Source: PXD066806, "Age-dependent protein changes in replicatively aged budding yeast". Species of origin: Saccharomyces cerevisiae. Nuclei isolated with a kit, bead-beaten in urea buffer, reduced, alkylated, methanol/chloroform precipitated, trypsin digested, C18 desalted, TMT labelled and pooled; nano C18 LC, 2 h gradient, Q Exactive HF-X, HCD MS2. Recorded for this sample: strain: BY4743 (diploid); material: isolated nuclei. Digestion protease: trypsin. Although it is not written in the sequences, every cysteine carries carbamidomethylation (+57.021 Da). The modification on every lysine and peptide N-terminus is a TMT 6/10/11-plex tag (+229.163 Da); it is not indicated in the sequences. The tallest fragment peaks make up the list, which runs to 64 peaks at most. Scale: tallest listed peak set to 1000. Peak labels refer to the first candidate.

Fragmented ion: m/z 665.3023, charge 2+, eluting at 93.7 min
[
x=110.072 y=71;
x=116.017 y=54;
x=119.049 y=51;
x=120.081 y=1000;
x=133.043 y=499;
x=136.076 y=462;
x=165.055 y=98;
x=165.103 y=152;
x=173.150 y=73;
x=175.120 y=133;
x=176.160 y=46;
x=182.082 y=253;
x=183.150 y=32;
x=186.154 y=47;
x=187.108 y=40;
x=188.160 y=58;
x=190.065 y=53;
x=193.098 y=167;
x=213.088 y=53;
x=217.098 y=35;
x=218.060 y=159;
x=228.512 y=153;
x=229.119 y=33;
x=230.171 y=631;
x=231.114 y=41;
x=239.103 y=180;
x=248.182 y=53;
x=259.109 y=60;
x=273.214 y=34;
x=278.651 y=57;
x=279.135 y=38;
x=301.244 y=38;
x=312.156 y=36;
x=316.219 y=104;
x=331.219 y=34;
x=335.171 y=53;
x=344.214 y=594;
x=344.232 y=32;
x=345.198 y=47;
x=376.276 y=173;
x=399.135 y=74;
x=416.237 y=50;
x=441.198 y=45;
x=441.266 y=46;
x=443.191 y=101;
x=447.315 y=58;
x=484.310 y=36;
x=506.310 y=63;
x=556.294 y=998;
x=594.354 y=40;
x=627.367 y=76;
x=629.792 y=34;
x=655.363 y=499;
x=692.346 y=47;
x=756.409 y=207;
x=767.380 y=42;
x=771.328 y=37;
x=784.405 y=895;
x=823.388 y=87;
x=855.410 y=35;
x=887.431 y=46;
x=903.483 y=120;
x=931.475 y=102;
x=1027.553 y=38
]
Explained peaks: 182.082: y1, 239.103: y2, 399.135: y3, 344.214: b1, 441.266: b2, 556.294: b3, 655.363: b4, 784.405: b5, 931.475: b6, 767.380: b5-17, 316.219: a1, 627.367: a4, 756.409: a5, 903.483: a6, 190.065: CG-28 internal, 213.088: PD internal, 218.060: CG internal, 229.119: VE internal, 312.156: PDV internal, 441.198: PDVE internal, 120.081: imm(F), 133.043: imm(C(cam)), 136.076: imm(Y), 230.171: cleaved tag
Candidate: NPDVEFCGY (prob. 0.99)
Modified residues: only the fixed ones
Chemical formula: C56[13C]4H85N12[15N]O19S
Explained intensity: 74%
Bonds covered: 8 of 8
Protein match: DNA-directed RNA polymerases I and III subunit RPAC2 (RPC19, P28000)
Measured neutral mass: 1328.590 Da